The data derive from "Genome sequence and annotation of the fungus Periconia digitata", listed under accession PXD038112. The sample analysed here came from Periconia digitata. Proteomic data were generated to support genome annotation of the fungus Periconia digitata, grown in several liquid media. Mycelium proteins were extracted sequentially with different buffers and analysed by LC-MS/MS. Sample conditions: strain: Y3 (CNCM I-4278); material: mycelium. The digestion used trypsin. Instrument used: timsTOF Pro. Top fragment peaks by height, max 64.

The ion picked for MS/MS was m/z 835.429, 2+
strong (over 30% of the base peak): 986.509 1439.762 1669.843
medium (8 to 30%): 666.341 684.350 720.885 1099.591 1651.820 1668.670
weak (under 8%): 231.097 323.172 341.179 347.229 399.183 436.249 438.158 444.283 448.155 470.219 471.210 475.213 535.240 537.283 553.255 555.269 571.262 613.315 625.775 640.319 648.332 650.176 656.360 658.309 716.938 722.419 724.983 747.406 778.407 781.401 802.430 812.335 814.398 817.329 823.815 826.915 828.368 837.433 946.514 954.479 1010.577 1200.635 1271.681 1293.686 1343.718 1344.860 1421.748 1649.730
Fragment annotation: y3 = 347.229, y4 = 444.283, y7 = 802.430, y9 = 986.509, y10 = 1099.591, y11 = 1200.635, y12 = 1271.681, y14 = 1439.762, b2 = 231.097, b4 = 399.183, b5 = 470.219, b6 = 571.262, b7 = 684.350, b8 = 781.401, y14-H2O = 1421.748, b6-H2O = 553.255, b7-H2O = 666.341, a7 = 656.360, precursor-NH3²⁺ = 826.915, precursor = 1669.843, internal-PAAT = 341.179
Peptide matches:
- TEPAATLPSTQEPTVK (prob. 99%)
Modifications: none
Calculated monoisotopic mass: 1668.8570 Da
Intensity explained: 74%
Bonds covered: 9 of 15
Protein match: Rho-GAP domain-containing protein (PDIGIT_LOCUS14050, A0A9W4XU89)
Protein's organism: Periconia digitata
Order not shown by the fragments: T1-E2, P3-A4, T10-E12, T14-K16